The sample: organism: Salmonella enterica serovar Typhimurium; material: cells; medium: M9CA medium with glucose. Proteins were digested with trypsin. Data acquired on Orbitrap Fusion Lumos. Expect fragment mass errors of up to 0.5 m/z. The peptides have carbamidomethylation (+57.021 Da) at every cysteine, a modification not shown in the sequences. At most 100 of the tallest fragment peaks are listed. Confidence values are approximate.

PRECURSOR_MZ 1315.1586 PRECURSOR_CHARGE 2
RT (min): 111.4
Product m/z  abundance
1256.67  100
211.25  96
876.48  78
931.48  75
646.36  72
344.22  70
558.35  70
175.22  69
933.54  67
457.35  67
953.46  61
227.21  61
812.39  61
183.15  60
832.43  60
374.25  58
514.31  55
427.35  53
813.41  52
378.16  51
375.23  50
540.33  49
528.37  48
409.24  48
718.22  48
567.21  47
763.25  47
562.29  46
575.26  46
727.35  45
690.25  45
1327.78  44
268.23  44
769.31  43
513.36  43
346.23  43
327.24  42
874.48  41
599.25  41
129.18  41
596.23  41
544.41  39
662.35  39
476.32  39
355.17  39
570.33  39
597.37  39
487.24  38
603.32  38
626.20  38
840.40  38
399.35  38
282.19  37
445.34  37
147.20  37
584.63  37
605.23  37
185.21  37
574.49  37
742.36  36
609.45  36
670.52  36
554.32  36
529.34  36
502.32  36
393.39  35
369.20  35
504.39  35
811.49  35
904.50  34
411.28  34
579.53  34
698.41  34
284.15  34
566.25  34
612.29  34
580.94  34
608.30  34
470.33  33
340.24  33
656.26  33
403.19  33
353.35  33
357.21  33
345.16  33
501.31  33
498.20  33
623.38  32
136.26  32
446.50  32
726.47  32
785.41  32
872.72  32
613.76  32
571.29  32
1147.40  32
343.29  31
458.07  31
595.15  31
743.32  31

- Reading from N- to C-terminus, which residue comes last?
  Arginine, written R.

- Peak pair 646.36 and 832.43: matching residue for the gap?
  gap=186.07; residue=tryptophan (W); residue mass=186.08

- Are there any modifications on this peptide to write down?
  Yes. The peptide carries the following: oxidation on M4.

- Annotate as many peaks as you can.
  {"175.22": "y1", "183.15": "a2", "211.25": "b2", "282.19": "a3", "457.35": "b4", "476.32": "y4", "558.35": "b5", "646.36": "y6", "718.22": "b6", "832.43": "y7", "904.50": "b7", "933.54": "y8", "1256.67": "y11", "1327.78": "y12"}

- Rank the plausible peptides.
  LPVM[Oxidation]TCWPDDAAPLITWGLTVTR - 99%

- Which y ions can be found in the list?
  y1, y4, y6, y7, y8, y11 and y12.